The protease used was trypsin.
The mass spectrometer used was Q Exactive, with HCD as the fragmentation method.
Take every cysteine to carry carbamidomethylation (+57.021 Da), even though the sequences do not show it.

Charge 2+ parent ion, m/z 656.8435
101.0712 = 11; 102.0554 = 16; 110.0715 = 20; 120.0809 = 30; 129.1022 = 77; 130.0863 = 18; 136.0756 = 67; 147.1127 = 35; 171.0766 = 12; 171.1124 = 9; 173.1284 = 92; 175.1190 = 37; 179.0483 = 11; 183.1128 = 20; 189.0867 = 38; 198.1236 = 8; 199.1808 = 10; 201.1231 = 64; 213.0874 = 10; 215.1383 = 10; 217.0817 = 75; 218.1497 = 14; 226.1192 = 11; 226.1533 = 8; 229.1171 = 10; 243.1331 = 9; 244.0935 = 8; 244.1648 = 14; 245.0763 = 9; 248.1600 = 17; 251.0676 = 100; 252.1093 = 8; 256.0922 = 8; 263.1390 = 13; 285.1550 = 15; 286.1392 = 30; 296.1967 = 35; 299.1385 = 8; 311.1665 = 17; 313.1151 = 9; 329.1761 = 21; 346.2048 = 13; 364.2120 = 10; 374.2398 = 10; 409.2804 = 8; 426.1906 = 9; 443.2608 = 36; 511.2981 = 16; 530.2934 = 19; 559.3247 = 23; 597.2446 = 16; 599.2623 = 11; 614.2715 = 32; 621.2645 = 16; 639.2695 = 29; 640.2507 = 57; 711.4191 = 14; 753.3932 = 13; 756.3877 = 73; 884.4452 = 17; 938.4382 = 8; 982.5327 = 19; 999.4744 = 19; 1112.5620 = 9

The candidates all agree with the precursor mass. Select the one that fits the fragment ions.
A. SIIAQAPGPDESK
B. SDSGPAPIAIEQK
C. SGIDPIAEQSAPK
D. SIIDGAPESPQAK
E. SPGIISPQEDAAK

Best fit: D
Matched b and y ions by option: 4 for A, 1 for B, 3 for C, 10 for D and 2 for E.

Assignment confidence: 99%
Peak labels:
- 173.13: a2+
- 129.10: y1-H2O+
- 756.39: y7+
- 201.12: b2+
- 443.26: y4+
- 296.20: b3-H2O+
- 147.11: y1+
- 286.14: internal IDG
- 183.11: b2-H2O+
- 530.29: y5+
- 999.47: y10+
- 130.09: y1-NH3+
- 884.45: y9+
- 102.06: imm(E)
- 218.15: y2+
- 346.20: y3+
- 226.12: internal GAP
- 101.07: imm(Q)
- 1112.56: y11+
- 244.09: internal DGA